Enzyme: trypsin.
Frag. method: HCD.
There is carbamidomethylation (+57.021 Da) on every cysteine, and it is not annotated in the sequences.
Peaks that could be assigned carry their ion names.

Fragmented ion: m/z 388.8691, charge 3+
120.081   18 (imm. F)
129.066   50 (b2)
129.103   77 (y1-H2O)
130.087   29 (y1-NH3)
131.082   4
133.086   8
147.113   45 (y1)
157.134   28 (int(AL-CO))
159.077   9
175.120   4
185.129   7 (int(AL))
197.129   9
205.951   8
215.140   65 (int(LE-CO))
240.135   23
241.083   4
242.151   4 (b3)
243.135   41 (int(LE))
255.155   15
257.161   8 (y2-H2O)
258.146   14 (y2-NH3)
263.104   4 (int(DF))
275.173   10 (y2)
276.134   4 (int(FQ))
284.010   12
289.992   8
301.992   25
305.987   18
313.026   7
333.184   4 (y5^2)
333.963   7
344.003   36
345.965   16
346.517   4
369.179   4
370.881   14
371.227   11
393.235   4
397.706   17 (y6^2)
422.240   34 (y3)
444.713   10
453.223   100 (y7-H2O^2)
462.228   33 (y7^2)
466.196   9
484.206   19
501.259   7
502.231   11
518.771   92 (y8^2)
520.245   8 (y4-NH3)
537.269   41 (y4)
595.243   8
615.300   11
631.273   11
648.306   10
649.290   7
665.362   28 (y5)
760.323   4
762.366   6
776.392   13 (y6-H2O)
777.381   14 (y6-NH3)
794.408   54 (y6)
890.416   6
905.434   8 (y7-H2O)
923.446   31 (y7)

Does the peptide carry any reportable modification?
Nope.

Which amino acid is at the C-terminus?
K, that is, lysine.

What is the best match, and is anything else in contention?
1) GALEEKDFQK, 0.99

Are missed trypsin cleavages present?
missed=1; after K6.

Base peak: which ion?
m/z 453.223 is labelled y7-H2O^2, which refers to the last 7 residues (EEKDFQK), charge 2+ after loss of water.

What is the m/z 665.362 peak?
m/z 665.362 is y5: the last 5 residues (KDFQK), charge 1+.

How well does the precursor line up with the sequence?
The theoretical m/z is 388.8680, which gives an error of +2.8 ppm.